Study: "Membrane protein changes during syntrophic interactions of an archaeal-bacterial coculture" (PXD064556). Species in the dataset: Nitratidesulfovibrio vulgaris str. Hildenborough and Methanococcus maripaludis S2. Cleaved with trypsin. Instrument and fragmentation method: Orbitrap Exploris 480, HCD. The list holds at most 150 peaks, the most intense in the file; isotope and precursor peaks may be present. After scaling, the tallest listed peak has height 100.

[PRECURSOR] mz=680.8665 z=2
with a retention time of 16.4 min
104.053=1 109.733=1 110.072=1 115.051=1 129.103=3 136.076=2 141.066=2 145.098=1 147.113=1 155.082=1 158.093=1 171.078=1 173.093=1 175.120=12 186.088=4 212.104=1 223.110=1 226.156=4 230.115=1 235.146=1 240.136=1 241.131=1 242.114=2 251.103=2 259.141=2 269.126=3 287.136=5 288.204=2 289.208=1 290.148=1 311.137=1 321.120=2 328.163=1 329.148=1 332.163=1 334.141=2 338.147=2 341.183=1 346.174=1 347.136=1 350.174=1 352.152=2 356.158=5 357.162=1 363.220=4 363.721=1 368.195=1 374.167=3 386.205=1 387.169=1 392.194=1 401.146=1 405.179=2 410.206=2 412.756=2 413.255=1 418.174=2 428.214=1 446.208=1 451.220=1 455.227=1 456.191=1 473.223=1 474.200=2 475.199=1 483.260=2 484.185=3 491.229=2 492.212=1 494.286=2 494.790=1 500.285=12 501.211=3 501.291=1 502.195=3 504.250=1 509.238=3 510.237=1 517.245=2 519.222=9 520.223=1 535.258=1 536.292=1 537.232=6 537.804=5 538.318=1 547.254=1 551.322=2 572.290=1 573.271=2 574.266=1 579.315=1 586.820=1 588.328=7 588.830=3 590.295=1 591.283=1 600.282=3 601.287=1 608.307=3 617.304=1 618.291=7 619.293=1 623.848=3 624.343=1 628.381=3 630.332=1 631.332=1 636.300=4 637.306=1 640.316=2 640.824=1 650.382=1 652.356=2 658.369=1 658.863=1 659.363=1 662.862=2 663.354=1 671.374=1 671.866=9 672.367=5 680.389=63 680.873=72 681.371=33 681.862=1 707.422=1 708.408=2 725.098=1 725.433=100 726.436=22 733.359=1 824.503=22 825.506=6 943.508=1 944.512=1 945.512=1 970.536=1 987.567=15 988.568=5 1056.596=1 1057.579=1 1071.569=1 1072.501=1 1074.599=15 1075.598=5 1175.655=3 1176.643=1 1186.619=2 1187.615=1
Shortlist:
1) GGATSYVPKPIDR (confidence 99%)
Mods: none | Molecular formula: C60H97N17O19 | Mass error: +2.8 ppm | Intensity explained: 58% | Backbone bonds with an ion: 11 of 12 | Organism: Nitratidesulfovibrio vulgaris | Precursor neutral mass: 1359.718 Da
Fragment annotation:
- y(6), 725.433
- y(6) 13C, 726.436
- y(7), 824.503
- y(8), 987.567
- y(9), 1074.599
- y(4), 500.285
- y(1), 175.120
- b(6)-H2O, 519.222
- precursor-H2O^2, 671.866
- b(7)-H2O, 618.291
- y(10)^2, 588.328
- y(7) 13C, 825.506
- b(6), 537.232
- y(9) 13C, 1075.598
- precursor-H2O^2 13C, 672.367
- y(9)^2, 537.804
- b(5)-H2O, 356.158
- y(8) 13C, 988.568
- b(4), 287.136
- b(7), 636.300
- y(6)^2, 363.220
- int(PK), 226.156
- b(3), 186.088
- a(6), 509.238
- a(7), 608.307
- y(10), 1175.655
- b(5), 374.167
- b(4)-H2O, 269.126
- y(10)^2 13C, 588.830
- y(5), 628.381
- y(11)^2, 623.848
- y(6)-NH3, 708.408
- int(TSY-H2O), 334.141
- int(TSY), 352.152
- y(8)^2, 494.286
- b(12), 1186.619
- int(SY), 251.103
- y(7)^2, 412.756
- int(PKPID), 551.322
- y(12)^2, 652.356
- immonium Y, 136.076
- y(4)-NH3, 483.260
- a(4), 259.141
- b(6)-H2O 13C, 520.223
- y(4) 13C, 501.291
- int(AT), 173.093
- b(7)-H2O 13C, 619.293
- y(6)-H2O, 707.422
- y(9)-NH3, 1057.579
- b(7) 13C, 637.306
- int(SYV), 350.174
- int(AT-CO), 145.098
- int(SY-CO), 223.110
- b(11)^2, 536.292
- int(GAT), 230.115
- y(2), 290.148
- a(3), 158.093
- b(12) 13C, 1187.615
- y(9)-H2O, 1056.596
- y(8)^2 13C, 494.790
- int(TSYV), 451.220
- y(6)^2 13C, 363.721
- int(GAT-H2O), 212.104
- y(7)^2 13C, 413.255
- a(5), 346.174
- int(SYV-H2O), 332.163
- b(5)-H2O 13C, 357.162
- int(AT-H2O), 155.082
- b(2), 115.051
- a(6) 13C, 510.237
- b(8), 733.359
- y(3)-NH3, 386.205
- y(8)-NH3, 970.536